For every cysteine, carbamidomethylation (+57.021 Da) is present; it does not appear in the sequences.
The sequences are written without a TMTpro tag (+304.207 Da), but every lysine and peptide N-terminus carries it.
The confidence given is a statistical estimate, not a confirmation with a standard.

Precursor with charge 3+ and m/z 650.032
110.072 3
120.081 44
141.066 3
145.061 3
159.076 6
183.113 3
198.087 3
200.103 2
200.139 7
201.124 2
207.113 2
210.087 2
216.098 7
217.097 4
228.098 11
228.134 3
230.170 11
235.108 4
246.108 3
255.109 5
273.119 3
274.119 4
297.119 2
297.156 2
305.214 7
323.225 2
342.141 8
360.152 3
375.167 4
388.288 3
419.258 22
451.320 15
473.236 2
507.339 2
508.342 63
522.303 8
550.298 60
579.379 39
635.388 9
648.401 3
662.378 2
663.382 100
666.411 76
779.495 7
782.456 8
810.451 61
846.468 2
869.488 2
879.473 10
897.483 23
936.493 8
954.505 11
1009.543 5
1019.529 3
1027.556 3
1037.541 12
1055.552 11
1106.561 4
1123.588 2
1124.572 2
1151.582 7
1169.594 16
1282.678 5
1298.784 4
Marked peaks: [(451.320, "y1+"), (508.342, "y2+"), (579.379, "y3+"), (666.411, "y4+"), (779.495, "y5+"), (419.258, "b1+"), (550.298, "b2+"), (663.382, "b3+"), (810.451, "b4+"), (897.483, "b5+"), (954.505, "b6+"), (1055.552, "b7+"), (1169.594, "b8+"), (1282.678, "b9+"), (648.401, "y4-H2O+"), (879.473, "b5-H2O+"), (936.493, "b6-H2O+"), (1037.541, "b7-H2O+"), (1151.582, "b8-H2O+"), (522.303, "a2+"), (635.388, "a3+"), (782.456, "a4+"), (869.488, "a5+"), (1027.556, "a7+"), (141.066, "internal GT-H2O"), (145.061, "internal SG"), (159.076, "internal GT"), (183.113, "internal IS-H2O"), (198.087, "internal TN-H2O"), (200.139, "internal NI-CO"), (201.124, "internal IS"), (207.113, "internal FS-CO"), (216.098, "internal TN"), (217.097, "internal FS-H2O"), (228.098, "internal SGT-H2O"), (228.134, "internal NI"), (235.108, "internal FS"), (246.108, "internal SGT"), (255.109, "internal GTN-H2O"), (273.119, "internal GTN"), (360.152, "internal SGTN"), (120.081, "F immonium"), (305.214, "whole tag")]
Matches:
1) NMLFSGTNISAGK, 99%
Formula: C73[13C]14H144N18[15N]4O25S; Bond coverage: 12 of 12; From protein: Calcium-transporting ATPase (ATP2A2, A0A9F2R1C7); Species: Python bivittatus; Stretches of unproven order: none

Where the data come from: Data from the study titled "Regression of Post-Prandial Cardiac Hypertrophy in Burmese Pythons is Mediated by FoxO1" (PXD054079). The sample was sourced from Python bivittatus. Conditions of this sample: material: heart ventricle tissue; mixed: pooled feeding timepoints (TMT multiplex). Digestion of the proteins employed trypsin. Spectrometer: Q Exactive HF-X. The software merged each recognised isotope cluster into one peak at charge 1.